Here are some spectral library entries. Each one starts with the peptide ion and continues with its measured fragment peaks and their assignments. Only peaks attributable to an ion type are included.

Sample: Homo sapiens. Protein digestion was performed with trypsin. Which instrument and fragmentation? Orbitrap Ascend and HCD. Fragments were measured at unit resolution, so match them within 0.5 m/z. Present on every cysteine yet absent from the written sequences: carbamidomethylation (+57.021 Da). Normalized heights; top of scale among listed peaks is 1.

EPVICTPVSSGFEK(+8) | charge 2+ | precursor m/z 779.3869
137.1 [0.08] [y1-H2O+]
155.1 [0.04] [y1+]
199.1 [0.07] [a2+]
209.1 [0.09] [b2-H2O+]
227.1 [0.05] [b2+]
266.2 [0.07] [y2-H2O+]
284.1 [0.13] [y2+]
308.1 [0.07] [b3-H2O+]
326.2 [0.06] [b3+]
421.2 [0.27] [b4-H2O+]
431.3 [0.04] [y3+]
470.3 [0.05] [y4-H2O+]
471.3 [0.09] [y4-NH3+ or y9-H2O++]
480.3 [0.05] [y9++]
488.3 [0.15] [y4+]
575.3 [0.19] [y5+]
644.4 [0.05] [y6-H2O+]
662.3 [0.34] [y6+]
761.4 [0.13] [y7+]
762.4 [0.08] [y7+ M+1]
840.4 [0.08] [y8-H2O+]
858.5 [1.00] [y8+]
859.4 [0.06] [y8+ M+1]
959.5 [0.62] [y9+]
960.6 [0.04] [y9+ M+1]
1101.4 [0.06] [y10-H2O+]
1102.5 [0.07] [y10-NH3+]
1119.5 [0.76] [y10+]
1232.6 [0.35] [y11+]
1331.7 [0.07] [y12+]
Reliability: very high

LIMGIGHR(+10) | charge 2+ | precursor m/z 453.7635
110.1 [0.05] [immonium H]
185.1 [0.12] [y1+]
199.1 [0.40] [a2+]
227.2 [0.09] [b2+]
379.2 [0.19] [y3+]
492.3 [0.05] [y4+]
549.3 [0.38] [y5+]
550.4 [0.02] [y5+ M+1]
662.4 [0.12] [y6-H2O+]
663.3 [0.01] [y6-H2O+ M+1]
680.4 [1.00] [y6+]
681.5 [0.04] [y6+ M+1]
775.5 [0.02] [y7-H2O+]
793.5 [0.15] [y7+]
Reliability: very high

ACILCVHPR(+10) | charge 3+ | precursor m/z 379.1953
185.1 [0.42] [y1+]
204.0 [0.09] [a2+]
214.0 [0.04] [b2-H2O+]
232.1 [0.18] [b2+]
264.2 [0.12] [y2-H2O+]
282.2 [0.48] [y2+]
339.6 [0.28] [y5++]
345.2 [0.06] [b3+]
396.2 [0.13] [y6++]
419.3 [0.28] [y3+]
458.3 [0.07] [b4+]
518.3 [0.40] [y4+]
678.4 [1.00] [y5+]
679.4 [0.06] [y5+ M+1]
791.5 [0.57] [y6+]
Reliability: very high